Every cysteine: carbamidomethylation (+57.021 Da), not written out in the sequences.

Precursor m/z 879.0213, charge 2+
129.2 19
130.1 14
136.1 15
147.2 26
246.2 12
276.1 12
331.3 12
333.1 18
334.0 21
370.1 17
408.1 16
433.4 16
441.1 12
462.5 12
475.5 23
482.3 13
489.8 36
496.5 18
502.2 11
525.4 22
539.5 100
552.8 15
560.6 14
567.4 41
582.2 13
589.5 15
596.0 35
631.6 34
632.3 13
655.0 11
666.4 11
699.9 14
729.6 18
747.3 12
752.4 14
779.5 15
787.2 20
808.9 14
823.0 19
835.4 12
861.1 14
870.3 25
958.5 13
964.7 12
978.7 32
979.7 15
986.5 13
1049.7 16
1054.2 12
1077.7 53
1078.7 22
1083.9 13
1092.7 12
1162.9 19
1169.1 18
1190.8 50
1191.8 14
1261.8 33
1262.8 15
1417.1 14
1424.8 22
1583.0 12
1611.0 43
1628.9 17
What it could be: {"IARPQEGLIVIAYSVK": 0.99}
Calculated mass: 1756.0247 Da; Intensity explained: 60%; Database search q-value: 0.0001; Order not shown by the fragments: I1-A2, R3-Q5, E6-G7
Matched peaks:
b10^2+ 539.5
b10 1077.7
b11 1190.8
b15 1611.0
y5 567.4
b9^2+ 489.8
b11^2+ 596.0
b12^2+ 631.6
b12 1261.8
b9 978.7
y1 147.2
precursor-H2O^2+ 870.3
b13 1424.8
b10 M+1 1078.7
y14^2+ 787.2
y1-H2O 129.2
y4 496.5
y3 333.1
b8^2+ 433.4
a10 1049.7
y7 779.5
b12 M+1 1262.8
Y immonium 136.1
b9 M+1 979.7
y11 1191.8
b7 752.4
a15 1583.0
y2 246.2

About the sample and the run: Material from Methylorubrum extorquens PA1 was analysed. Recorded for this sample: strain: PA1; material: bacterial cells; setting: in planta (Arabidopsis thaliana phyllosphere). Protease used: trypsin. Recorded with HCD fragmentation (instrument: Orbitrap Fusion). Fragment masses are of low resolution, good to about 0.5 m/z.